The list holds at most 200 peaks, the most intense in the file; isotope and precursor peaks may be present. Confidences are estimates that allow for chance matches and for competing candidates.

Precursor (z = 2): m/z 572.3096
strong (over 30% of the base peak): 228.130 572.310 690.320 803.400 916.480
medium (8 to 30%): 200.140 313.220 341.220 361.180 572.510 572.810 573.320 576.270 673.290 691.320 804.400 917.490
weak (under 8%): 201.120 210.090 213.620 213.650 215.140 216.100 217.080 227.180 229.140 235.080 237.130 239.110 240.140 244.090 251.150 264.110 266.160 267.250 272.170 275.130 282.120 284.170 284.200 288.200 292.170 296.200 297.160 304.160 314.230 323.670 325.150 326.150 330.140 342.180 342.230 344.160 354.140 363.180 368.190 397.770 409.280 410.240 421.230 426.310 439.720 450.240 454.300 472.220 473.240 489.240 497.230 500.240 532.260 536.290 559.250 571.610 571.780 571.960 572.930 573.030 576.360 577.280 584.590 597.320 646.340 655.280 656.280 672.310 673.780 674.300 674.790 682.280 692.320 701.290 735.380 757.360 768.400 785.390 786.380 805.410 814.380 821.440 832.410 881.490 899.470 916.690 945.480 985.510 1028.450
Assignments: 304.160 (y2 +ER) | 361.180 (y3 +G) | 489.240 (y4 +Q) | 576.270 (y5 +S) | 690.320 (y6 +N) | 803.400 (y7 +I) | 916.480 (y8 +L) | 228.130 (b3 +GGI) | 341.220 (b4 +L) | 454.300 (b5 +I) | 344.160 (y3-17) | 472.220 (y4-17) | 559.250 (y5-17) | 672.310 (y6-18) | 673.290 (y6-17) | 785.390 (y7-18) | 786.380 (y7-17) | 200.140 (a3) | 313.220 (a4) | 572.310 (parent(2+)) | 330.140 (int. NSQ) | 572.810 (parent(2+) iso1) | 691.320 (y6 iso1) | 692.320 (y6 iso2) | 804.400 (y7 iso1) | 805.410 (y7 iso2) | 917.490 (y8 iso1)
Top hit: GGILINSQGER
Reliability: 99%
Chemical formula: C47H82N16O17
Monoisotopic mass: 1142.6044 Da
Error: +0.2 ppm
Explained intensity: 73%
Source protein: Succinate dehydrogenase [ubiquinone] flavoprotein subunit, mitochondrial (Sdha, Q920L2)
Residues: 307-317
Protein's organism: Rattus norvegicus
Cleavage: one end was not made by the enzyme
Order not shown by the fragments: G1-I3, E10-R11

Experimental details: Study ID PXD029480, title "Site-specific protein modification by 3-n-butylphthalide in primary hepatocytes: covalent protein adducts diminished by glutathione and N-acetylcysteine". Source organism: Rattus norvegicus. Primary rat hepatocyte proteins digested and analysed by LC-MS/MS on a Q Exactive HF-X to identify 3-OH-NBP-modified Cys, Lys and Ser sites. Proteolytic enzyme: trypsin. Instrument of acquisition: Q Exactive HF-X.